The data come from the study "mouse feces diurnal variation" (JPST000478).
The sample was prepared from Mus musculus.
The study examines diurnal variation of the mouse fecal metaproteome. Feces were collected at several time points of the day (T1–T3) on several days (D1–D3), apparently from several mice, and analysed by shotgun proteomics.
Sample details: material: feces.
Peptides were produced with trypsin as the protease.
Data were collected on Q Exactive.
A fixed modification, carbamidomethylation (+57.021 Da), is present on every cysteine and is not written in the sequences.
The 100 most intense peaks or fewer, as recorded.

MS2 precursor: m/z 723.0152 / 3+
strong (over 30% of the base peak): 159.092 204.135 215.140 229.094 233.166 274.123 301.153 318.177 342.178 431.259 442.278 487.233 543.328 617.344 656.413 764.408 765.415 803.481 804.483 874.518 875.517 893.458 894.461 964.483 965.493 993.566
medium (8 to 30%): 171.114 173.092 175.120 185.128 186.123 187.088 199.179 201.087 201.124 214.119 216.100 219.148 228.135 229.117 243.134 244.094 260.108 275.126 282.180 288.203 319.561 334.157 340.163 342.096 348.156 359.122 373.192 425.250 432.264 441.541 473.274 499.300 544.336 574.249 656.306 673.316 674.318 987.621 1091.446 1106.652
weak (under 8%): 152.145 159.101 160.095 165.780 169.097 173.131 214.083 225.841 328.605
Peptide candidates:
1. ICVNWESGSGIAEFWLNGK: 99%
PTMs: only the fixed ones
Theoretical neutral mass: 2166.0204 Da
Precursor mass error: +1.5 ppm
Explained intensity: 43%
Order not fixed by the main ion series: I1-C2, E6-I11, G18-K19
Marked peaks: 204.135 = y2 +GK; 318.177 = y3 +N; 431.259 = y4 +L; 617.344 = y5 +W; 764.408 = y6 +F; 893.458 = y7 +E; 964.483 = y8 +A; 274.123 = b2 +IC; 373.192 = b3 +V; 487.233 = b4 +N; 673.316 = b5 +W; 186.123 = y2-H2O; 301.153 = y3-NH3; 348.156 = internal-AEF; 159.092 = Imm-W; 160.095 = Imm-W isotope; 275.126 = b2 isotope; 432.264 = y4 isotope; 765.415 = y6 isotope; 894.461 = y7 isotope; 965.493 = y8 isotope